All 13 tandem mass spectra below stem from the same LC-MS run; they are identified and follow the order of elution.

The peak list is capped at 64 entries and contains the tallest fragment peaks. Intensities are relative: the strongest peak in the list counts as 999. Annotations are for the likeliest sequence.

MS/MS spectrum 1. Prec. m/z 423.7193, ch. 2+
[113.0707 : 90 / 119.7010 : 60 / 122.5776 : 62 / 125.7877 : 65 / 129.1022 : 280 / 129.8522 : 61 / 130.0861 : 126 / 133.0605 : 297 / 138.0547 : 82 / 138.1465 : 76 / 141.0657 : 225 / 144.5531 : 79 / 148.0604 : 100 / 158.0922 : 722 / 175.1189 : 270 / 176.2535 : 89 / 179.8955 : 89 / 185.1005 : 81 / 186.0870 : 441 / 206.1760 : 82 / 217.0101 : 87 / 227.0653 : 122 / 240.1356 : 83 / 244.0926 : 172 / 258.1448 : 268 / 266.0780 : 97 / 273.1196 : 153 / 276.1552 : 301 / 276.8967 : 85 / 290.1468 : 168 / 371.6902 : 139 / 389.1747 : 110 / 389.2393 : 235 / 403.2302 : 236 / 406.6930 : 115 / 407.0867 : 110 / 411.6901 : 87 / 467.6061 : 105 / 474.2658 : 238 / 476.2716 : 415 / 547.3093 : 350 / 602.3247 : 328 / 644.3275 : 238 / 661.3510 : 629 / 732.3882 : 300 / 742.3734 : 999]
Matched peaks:
- 129.10: y1-H2O
- 130.09: y1-NH3
- 158.09: a2
- 186.09: b2
- 258.14: y2-H2O
- 273.12: int(NAS)
- 276.16: y2
- 389.24: y3
- 476.27: y4
- 547.31: y5
- 644.33: y6-NH3
- 661.35: y6
- 732.39: y7
Possible identities:
#1 NANASLEK (prob. 99%)
Molecular formula: C34H59N11O14
Precursor mass error: -0.3 ppm
Bond coverage: 6 of 7

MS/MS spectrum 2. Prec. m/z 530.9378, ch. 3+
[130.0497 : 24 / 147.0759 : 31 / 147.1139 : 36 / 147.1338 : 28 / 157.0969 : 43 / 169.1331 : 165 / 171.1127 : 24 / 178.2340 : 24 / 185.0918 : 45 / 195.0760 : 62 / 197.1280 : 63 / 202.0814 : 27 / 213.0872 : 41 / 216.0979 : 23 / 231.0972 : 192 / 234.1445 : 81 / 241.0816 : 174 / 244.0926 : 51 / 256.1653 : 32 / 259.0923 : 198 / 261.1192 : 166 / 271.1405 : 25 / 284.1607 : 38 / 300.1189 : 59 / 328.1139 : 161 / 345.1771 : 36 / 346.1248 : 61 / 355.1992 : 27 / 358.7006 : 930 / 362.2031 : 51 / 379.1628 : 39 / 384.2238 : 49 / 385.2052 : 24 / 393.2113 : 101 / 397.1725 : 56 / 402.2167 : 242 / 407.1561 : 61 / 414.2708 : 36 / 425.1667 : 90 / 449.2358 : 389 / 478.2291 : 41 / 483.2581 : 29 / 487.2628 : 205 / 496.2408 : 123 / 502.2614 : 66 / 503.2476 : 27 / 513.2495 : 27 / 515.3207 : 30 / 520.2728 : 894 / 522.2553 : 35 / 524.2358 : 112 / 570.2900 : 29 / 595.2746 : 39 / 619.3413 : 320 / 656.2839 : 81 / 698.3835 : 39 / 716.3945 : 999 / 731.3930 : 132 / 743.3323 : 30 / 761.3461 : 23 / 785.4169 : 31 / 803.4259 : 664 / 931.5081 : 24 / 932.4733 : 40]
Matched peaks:
- 147.11: y1
- 202.08: b2
- 261.12: a3
- 414.27: y4
- 513.25: b5-H2O
- 515.32: y5
- 731.39: y7
- 743.33: b7-H2O
- 761.35: b7
- 931.51: y9
Possible identities:
#1 SNSNKETVSETPVAK (prob. 90%)
Molecular formula: C65H111N19O27
Precursor mass error: +1.2 ppm
Bond coverage: 7 of 14

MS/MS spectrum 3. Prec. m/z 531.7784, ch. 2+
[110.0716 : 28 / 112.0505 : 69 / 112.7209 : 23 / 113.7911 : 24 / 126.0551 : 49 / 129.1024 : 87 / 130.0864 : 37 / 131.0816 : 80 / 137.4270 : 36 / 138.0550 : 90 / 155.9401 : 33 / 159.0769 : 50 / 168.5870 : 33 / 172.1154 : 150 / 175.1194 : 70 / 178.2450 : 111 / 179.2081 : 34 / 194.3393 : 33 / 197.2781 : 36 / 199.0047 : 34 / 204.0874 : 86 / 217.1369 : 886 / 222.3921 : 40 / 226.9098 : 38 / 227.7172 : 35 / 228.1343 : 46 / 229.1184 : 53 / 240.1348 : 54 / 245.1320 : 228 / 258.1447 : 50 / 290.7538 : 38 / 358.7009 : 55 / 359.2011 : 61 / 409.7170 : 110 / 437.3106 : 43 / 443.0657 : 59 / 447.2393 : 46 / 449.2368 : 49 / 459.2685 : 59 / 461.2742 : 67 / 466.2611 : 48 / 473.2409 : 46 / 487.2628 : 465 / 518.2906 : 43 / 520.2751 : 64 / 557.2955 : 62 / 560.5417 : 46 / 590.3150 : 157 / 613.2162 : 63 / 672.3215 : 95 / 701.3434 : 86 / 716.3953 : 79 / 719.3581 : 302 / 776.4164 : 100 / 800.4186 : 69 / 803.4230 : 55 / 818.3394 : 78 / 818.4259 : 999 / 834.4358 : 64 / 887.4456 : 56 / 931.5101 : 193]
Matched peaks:
- 129.10: y1-H2O
- 130.09: y1-NH3
- 217.14: a2
- 229.12: int(VE)
- 240.13: int(EK-H2O)
- 245.13: b2
- 258.14: int(EK)
- 409.72: y7^2
- 461.27: y4
- 466.26: y8^2
- 473.24: b4
- 590.32: y5
- 701.34: y6-H2O
- 719.36: y6
- 800.42: y7-H2O
- 818.43: y7
- 931.51: y8
Possible identities:
#1 MIVEEKADK (prob. 99%)
Molecular formula: C45H79N11O16S
Precursor mass error: -0.4 ppm
Bond coverage: 5 of 8

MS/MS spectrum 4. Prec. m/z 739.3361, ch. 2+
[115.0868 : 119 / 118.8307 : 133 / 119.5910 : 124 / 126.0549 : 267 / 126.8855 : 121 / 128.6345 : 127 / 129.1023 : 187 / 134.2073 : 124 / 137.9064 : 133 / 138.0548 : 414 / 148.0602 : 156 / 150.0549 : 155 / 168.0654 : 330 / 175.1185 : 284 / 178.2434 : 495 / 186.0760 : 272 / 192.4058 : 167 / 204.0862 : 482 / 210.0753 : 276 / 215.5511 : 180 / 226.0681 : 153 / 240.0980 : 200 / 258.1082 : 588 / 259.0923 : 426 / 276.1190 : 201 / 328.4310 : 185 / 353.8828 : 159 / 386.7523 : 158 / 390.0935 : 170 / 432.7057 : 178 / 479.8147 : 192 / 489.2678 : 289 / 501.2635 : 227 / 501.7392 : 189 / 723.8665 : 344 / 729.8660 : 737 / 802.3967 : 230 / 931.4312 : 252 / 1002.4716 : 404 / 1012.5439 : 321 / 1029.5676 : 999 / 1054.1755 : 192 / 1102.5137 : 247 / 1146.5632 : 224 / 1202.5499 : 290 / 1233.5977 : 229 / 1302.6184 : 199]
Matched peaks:
- 148.06: y1
- 258.11: y2-H2O
- 259.09: y2-NH3
- 276.12: y2
- 501.26: b5
- 501.74: b10^2
- 802.40: b8
- 931.43: b9
- 1002.47: b10
- 1202.55: b12
Possible identities:
#1 ATKAEATEEAAEQE (prob. 90%)
Molecular formula: C59H96N16O28
Precursor mass error: -0.2 ppm
Bond coverage: 6 of 13

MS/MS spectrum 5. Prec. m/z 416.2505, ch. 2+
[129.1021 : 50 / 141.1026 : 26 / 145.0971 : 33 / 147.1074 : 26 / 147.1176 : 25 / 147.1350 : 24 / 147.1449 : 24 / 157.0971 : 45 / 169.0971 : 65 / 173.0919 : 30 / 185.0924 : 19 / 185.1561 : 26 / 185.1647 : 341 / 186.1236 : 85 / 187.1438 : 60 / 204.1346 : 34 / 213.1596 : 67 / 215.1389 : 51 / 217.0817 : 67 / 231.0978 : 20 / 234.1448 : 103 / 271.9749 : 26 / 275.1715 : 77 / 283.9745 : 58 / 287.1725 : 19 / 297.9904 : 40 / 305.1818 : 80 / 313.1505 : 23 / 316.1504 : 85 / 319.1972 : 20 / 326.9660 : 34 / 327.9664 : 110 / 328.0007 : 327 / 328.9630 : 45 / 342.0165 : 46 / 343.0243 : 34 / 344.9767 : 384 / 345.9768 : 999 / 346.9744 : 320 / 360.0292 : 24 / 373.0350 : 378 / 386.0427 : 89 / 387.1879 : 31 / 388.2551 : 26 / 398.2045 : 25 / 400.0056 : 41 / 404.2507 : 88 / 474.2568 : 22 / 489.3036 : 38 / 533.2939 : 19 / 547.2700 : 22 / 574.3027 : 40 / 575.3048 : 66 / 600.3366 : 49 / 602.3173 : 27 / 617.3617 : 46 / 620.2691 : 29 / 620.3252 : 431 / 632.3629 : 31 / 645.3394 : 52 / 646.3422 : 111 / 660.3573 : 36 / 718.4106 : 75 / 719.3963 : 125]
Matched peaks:
- 129.10: y1-H2O
- 186.12: y2-H2O
- 187.14: a2
- 204.13: y2
- 215.14: b2
- 275.17: y3
- 388.26: y4
- 489.30: y5
- 600.34: y6-NH3
- 617.36: y6
- 718.41: y7
Possible identities:
#1 LTQTIAGK (prob. 90%)
Molecular formula: C36H66N10O12
Precursor mass error: +0.3 ppm
Bond coverage: 6 of 7

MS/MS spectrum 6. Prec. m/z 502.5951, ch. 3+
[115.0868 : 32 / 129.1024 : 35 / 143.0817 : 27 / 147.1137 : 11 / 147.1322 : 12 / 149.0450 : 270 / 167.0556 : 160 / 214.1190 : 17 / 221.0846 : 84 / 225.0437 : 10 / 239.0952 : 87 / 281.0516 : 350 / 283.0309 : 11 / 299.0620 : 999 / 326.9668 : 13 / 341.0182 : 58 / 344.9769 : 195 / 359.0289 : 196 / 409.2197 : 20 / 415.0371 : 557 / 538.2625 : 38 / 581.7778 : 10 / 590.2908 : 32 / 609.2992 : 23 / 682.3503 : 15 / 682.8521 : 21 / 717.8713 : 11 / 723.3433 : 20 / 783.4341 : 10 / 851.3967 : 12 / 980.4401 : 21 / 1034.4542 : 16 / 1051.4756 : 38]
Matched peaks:
- 115.09: a2
- 143.08: b2
- 214.12: b3
- 409.22: y3
- 538.26: y4
- 581.78: y10-NH3^2
- 590.29: y10^2
- 609.30: y5
- 682.35: y12^2
- 682.85: y12^2 M+1
- 717.87: y13^2
- 723.34: y6
- 783.43: b8
- 851.40: y7
- 980.44: y8
- 1034.45: y9-NH3
- 1051.48: y9
Possible identities:
#1 AAALKAEQNAEYAR (prob. 90%)
Molecular formula: C64H104N20O22
Precursor mass error: +0.0 ppm
Bond coverage: 11 of 13

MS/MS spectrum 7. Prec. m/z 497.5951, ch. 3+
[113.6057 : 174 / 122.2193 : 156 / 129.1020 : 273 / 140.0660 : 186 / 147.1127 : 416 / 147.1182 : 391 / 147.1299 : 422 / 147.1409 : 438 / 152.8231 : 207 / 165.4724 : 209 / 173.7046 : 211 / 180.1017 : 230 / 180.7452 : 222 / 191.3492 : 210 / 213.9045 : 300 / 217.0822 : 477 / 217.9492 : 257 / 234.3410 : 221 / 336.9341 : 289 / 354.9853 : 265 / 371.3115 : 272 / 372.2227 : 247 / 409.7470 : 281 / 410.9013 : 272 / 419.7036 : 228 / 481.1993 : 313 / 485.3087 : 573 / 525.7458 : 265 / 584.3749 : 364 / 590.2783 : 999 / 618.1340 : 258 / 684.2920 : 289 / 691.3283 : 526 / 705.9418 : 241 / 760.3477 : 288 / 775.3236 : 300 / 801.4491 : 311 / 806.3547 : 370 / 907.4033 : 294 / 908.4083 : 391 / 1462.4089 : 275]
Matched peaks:
- 129.10: y1-H2O
- 147.11: y1
- 372.22: b4
- 485.31: b5
- 584.37: b6
- 590.28: y6
- 691.33: y7
- 806.35: y8
- 907.40: y9
Possible identities:
#1 TKAAIVTDTGGVDDK (prob. 99%)
Molecular formula: C62H107N17O25
Precursor mass error: +0.7 ppm
Bond coverage: 7 of 14

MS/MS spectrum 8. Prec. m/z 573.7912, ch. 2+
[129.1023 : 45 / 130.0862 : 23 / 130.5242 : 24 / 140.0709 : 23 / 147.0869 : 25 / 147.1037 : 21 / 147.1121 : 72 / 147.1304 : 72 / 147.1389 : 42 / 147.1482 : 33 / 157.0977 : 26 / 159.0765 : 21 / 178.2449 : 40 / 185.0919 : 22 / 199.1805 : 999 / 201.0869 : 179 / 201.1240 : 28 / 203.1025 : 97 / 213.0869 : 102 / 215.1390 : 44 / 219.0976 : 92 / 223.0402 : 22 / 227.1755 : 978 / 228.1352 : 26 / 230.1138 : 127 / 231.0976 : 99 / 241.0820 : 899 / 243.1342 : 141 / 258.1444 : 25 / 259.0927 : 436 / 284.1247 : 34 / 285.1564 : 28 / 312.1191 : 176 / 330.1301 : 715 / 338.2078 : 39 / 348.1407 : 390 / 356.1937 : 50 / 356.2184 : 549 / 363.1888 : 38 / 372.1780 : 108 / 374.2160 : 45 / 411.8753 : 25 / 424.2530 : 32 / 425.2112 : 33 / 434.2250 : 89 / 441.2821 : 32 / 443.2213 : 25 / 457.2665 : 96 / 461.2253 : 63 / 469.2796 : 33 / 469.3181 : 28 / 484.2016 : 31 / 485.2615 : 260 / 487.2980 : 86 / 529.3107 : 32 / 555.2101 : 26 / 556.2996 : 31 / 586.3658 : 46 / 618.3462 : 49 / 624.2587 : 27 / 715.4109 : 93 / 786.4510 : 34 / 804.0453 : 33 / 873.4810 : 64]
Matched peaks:
- 159.08: b2
- 374.22: y3
- 487.30: y4
- 586.37: y5
- 715.41: y6
- 786.45: y7
- 873.48: y8
Possible identities:
#1 GTDSAEVIAQR (prob. 90%)
Molecular formula: C46H79N15O19
Precursor mass error: +0.2 ppm
Bond coverage: 7 of 10

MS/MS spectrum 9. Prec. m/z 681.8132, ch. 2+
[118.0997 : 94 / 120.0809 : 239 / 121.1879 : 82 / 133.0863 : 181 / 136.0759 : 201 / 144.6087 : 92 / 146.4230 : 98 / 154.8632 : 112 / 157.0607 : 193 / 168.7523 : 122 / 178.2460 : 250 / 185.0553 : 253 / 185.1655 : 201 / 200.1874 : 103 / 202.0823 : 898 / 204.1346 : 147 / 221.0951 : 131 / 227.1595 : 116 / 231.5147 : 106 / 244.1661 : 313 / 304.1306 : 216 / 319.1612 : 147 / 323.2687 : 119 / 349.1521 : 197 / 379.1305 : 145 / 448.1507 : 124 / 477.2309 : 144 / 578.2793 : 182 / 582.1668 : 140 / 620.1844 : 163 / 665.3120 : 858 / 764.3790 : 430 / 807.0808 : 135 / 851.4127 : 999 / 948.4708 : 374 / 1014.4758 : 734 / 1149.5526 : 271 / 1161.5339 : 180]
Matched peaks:
- 120.08: imm(F)
- 136.08: imm(Y)
- 185.06: b2-NH3
- 202.08: b2
- 204.13: y2
- 319.16: y3
- 349.15: b3
- 477.23: y5
- 578.28: y6
- 665.31: y7
- 764.38: y8
- 851.41: y9
- 1014.48: y10
- 1161.53: y11
Possible identities:
#1 SNFYSVSTSADGK (prob. 99%)
Molecular formula: C58H87N15O23
Precursor mass error: +1.4 ppm
Bond coverage: 9 of 12

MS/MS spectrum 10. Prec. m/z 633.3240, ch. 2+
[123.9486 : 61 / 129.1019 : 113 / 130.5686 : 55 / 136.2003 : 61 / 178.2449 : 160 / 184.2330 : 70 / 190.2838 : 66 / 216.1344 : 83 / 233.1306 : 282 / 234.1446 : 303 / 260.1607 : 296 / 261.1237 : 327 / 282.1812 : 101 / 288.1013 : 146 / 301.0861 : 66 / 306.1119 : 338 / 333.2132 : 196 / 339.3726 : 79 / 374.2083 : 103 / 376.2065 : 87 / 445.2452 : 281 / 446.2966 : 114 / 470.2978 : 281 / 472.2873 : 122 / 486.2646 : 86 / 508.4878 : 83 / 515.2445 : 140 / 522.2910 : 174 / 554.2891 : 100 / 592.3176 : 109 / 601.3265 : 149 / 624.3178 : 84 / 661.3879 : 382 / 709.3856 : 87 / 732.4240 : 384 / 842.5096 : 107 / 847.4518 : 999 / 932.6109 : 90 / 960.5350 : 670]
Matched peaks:
- 129.10: y1-H2O
- 216.13: y2-H2O
- 234.14: y2
- 288.10: b3-H2O
- 306.11: b3
- 333.21: y3
- 446.30: y4
- 522.29: y10-CH4SO^2
- 554.29: y10^2
- 601.33: prec-CH4SO^2
- 624.32: prec-H2O^2
- 661.39: y6
- 732.42: y7
- 847.45: y8
- 960.54: y9
Possible identities:
#1 GTM(ox)LDASQIVSK (prob. 99%)
Molecular formula: C52H92N14O20S
Precursor mass error: +0.1 ppm
Bond coverage: 8 of 11

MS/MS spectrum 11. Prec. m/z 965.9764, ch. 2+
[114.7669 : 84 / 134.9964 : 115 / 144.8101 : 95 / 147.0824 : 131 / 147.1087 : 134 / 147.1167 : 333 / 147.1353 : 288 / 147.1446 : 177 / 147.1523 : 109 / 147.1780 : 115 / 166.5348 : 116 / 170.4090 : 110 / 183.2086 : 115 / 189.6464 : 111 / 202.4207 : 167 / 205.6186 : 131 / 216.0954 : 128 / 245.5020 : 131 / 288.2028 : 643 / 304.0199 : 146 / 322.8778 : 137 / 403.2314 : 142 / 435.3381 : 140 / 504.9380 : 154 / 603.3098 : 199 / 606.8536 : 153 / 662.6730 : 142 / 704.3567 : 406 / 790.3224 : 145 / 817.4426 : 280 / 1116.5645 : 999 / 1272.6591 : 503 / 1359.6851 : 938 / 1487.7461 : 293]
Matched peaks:
- 288.20: y2
- 403.23: y3
- 603.31: y5
- 704.36: y6
- 817.44: y7
- 1116.56: y10
- 1272.66: y12
- 1359.69: y13
- 1487.75: y15
Possible identities:
#1 VETNGASGVGNQLTAEDIR (prob. 99%)
Molecular formula: C78H131N25O32
Precursor mass error: -0.5 ppm
Bond coverage: 9 of 18

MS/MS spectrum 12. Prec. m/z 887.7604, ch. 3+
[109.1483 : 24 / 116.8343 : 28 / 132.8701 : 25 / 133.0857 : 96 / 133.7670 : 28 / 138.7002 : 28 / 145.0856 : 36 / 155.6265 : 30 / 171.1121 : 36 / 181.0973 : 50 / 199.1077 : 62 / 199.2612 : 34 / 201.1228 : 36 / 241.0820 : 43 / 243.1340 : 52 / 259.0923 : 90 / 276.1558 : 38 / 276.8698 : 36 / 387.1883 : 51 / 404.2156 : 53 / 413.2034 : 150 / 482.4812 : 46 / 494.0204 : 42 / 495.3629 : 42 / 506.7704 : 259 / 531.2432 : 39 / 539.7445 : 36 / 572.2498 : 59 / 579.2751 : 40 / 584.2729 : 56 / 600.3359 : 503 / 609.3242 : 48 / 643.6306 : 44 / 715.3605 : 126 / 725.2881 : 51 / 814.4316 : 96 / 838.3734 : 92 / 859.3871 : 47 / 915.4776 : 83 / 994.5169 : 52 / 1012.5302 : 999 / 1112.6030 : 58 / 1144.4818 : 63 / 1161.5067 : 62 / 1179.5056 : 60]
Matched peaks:
- 171.11: int(PT-CO)
- 181.10: int(PT-H2O)
- 199.11: int(PT)
- 201.12: b2
- 241.08: int(EE-H2O)
- 243.13: int(LE)
- 259.09: int(EE)
- 276.16: y2
- 387.19: y3-NH3
- 404.22: y3
- 413.20: b4-H2O
- 506.77: y9^2
- 584.27: b6-H2O
- 600.34: y5
- 609.32: int(PTVDPV)
- 715.36: y6
- 814.43: y7
- 859.39: b9-H2O
- 915.48: y8
- 994.52: y9-H2O
- 1012.53: y9
- 1161.51: b12-H2O
- 1179.51: b12
Possible identities:
#1 LSETGNSTSNSTLEEVPTVDPVQEK (prob. 90%)
Molecular formula: C110H181N29O47
Precursor mass error: -2.7 ppm
Bond coverage: 9 of 24

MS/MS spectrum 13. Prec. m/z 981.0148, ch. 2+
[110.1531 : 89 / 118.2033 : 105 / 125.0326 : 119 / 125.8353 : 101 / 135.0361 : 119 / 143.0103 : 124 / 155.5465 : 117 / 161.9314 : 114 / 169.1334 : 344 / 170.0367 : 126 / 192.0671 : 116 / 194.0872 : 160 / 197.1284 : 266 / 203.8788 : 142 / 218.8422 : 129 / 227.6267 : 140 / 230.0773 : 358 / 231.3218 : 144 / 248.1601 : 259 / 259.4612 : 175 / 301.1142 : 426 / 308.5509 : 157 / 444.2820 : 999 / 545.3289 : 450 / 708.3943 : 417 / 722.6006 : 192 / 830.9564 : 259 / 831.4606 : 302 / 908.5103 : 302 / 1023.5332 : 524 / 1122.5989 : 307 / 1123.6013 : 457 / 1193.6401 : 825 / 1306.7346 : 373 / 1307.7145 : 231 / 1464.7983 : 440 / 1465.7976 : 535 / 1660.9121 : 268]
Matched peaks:
- 169.13: int(PV-CO)
- 197.13: int(PV)
- 230.08: b2
- 248.16: y2
- 301.11: b3
- 444.28: y4
- 545.33: y5
- 708.39: y6
- 830.96: y16^2
- 831.46: y16^2 M+1
- 908.51: y8
- 1023.53: y9
- 1122.60: y10
- 1193.64: y11
- 1306.73: y12
- 1464.80: y14
- 1465.80: y14 M+1
- 1660.91: y16
Possible identities:
#1 DNAPVGTLAVDSIYTPVTK (prob. 99%)
Molecular formula: C87H141N21O30
Precursor mass error: -0.1 ppm
Bond coverage: 12 of 18

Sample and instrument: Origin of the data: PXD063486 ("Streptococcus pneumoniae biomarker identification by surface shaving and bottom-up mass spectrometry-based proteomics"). Biological source: Streptococcus pneumoniae. Conditions of this sample: strain: CCUG 17113; material: intact cells (surface-shaved peptides); medium: Columbia agar with 5% horse blood; time: 18 h (stationary phase); extract: trypsin surface shaving; method: Orbitrap Fusion Lumos, DDA. Cleavage enzyme: trypsin.